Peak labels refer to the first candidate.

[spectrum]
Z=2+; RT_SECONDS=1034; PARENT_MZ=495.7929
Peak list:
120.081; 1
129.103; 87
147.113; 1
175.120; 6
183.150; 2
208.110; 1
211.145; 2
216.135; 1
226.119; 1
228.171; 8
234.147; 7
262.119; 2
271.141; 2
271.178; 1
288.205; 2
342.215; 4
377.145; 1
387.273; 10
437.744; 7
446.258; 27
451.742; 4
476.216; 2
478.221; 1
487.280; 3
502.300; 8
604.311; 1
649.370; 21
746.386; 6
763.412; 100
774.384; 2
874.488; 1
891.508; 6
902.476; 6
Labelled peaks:
mz,ion
763.412,y6
446.258,y7²⁺
649.370,y5
387.273,y3
228.171,b2
502.300,y4
437.744,y7-NH3²⁺
746.386,y6-NH3
891.508,y7
175.120,y1
342.215,b3
487.280,prec-NH3²⁺
288.205,y2
211.145,b2-NH3
262.119,int(NF)
476.216,int(NFDV)
271.178,y2-NH3
377.145,int(NFD)
120.081,imm F
604.311,b5
874.488,y7-NH3
Matches:
* VKNFDVIR | confident
Mods: none
Chemical formula: C45H75N13O12
Calculated monoisotopic mass: 989.5658 Da
Precursor error: +5.5 ppm
Share of listed intensity explained: 65%
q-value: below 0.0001
Neutral mass: 989.571 Da
Order not shown by the fragments: none

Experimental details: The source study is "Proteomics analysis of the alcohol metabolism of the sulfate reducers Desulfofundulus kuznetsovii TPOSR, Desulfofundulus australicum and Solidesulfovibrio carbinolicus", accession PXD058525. Recorded for this sample: material: cells; genotype: wild type; treatment: electron donor: methanol; dose: 20 mM; medium: sulfate basal medium with cobalt and vitamin B12; time: mid-exponential phase. The proteins underwent trypsin digestion. The fragmentation method was HCD, and the measurements were made on Orbitrap Exploris 480.